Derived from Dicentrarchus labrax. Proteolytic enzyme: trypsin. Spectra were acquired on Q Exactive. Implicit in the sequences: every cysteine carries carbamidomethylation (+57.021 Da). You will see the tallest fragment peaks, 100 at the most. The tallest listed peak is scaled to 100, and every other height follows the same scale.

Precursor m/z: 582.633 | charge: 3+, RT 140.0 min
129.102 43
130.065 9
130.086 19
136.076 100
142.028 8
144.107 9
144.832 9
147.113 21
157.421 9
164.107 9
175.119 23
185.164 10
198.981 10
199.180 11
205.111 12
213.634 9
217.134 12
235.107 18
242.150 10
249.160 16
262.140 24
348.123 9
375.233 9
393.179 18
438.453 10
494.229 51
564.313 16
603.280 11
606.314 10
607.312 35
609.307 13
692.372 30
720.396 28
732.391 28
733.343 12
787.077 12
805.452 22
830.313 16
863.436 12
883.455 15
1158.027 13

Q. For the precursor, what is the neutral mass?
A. Neutral mass: 1744.877 Da; formula: (m/z − 1.00728) × 3.

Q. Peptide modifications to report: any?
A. No modifications to list.

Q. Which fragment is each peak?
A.
147.113 y(1) +K
262.140 y(2) +D
393.179 y(3) +M
494.229 y(4) +T
607.312 y(5) +L
720.396 y(6) +L
883.455 y(7) +Y
732.391 b(6)
863.436 b(7) +M
129.102 y(1)-H2O
130.086 y(1)-NH3
348.123 int. TMD
136.076 imm Y

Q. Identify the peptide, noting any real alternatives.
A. LFKDDIMYLLTMDK (99%)